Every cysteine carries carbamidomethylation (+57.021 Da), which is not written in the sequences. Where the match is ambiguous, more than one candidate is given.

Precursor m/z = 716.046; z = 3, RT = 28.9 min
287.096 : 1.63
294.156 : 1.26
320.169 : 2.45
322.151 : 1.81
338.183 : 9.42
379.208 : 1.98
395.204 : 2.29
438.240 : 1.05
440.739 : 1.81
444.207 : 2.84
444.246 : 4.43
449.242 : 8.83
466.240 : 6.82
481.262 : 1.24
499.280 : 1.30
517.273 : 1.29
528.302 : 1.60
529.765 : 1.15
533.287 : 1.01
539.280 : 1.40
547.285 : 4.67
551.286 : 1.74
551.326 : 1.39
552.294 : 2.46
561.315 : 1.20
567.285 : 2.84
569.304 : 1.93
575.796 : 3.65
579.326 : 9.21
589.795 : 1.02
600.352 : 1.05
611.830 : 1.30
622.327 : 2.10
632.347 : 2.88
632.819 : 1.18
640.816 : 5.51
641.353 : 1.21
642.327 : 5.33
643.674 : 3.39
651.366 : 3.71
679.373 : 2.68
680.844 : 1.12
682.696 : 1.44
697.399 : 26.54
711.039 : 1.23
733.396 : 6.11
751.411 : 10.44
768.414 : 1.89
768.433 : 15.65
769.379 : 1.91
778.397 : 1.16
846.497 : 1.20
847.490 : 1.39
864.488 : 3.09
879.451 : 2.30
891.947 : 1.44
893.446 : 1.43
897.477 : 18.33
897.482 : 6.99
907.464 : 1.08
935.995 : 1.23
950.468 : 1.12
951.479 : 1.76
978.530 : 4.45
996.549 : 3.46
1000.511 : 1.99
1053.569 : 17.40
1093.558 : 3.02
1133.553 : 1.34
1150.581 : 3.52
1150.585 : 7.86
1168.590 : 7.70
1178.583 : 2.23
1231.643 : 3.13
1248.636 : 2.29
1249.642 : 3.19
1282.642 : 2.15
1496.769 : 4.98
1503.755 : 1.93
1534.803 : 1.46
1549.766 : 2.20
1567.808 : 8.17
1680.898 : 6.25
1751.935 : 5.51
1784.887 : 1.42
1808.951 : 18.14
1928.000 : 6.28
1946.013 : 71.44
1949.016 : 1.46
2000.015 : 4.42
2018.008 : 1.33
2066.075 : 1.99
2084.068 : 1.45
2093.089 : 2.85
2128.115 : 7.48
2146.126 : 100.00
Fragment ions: 444.246 (y4) | 600.352 (y5 +R) | 697.399 (y6 +P) | 768.433 (y7 +A) | 897.477 (y8 +E) | 449.242 (y8^2+) | 996.549 (y9 +V) | 1053.569 (y10 +G) | 1168.590 (y11 +D) | 1282.642 (y12 +N) | 1496.769 (y14 +TL) | 1567.808 (y15 +A) | 1680.898 (y16 +L) | 1751.935 (y17 +A) | 1808.951 (y18 +G) | 1946.013 (y19 +H) | 338.183 (b3 +TVH) | 395.204 (b4 +G) | 466.240 (b5 +A) | 579.326 (b6 +L) | 751.411 (b8 +AT) | 864.488 (b9 +L) | 978.530 (b10 +N) | 1093.558 (b11 +D) | 547.285 (b11^2+) | 1150.585 (b12 +G) | 575.796 (b12^2+) | 1249.642 (b13 +V) | 935.995 (b19^2+) | 2000.015 (b20 +E) | 1000.511 (b20^2+) | 632.819 (y12-H2O^2+) | 1928.000 (y19-H2O) | 320.169 (b3-H2O) | 561.315 (b6-H2O) | 632.347 (b7-H2O) | 733.396 (b8-H2O) | 481.262 (b10-NH3^2+) | 1133.553 (b12-NH3) | 567.285 (b12-NH3^2+) | 1231.643 (b13-H2O) | 680.844 (b14-H2O^2+) | 2146.126 (p) | 287.096 (int NDG) | 294.156 (int VHG) | 379.208 (int HGAL) | 444.207 (int TLND)
Proposed sequence: TVHGALATLNDGVEAPRPAEK (confident)
Modified residues: none; Elemental formula: C92H152N28O31; Share of listed intensity explained: 81%; Bond coverage: 18 of 20; Source protein: ROS/MUCR transcriptional regulator (CCNA_01418, A0A0H3C7B0); Position in protein: 47-67; Precursor neutral mass: 2145.116 Da; Residues whose order the peaks leave open: T1-V2, P18-A19

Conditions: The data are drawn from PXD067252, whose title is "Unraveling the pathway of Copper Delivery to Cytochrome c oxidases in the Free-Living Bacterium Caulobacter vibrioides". The sample was sourced from Caulobacter vibrioides NA1000. Recorded for this sample: strain: NA1000; material: whole cells. Protease for the digest: trypsin. Data were collected on timsTOF Pro.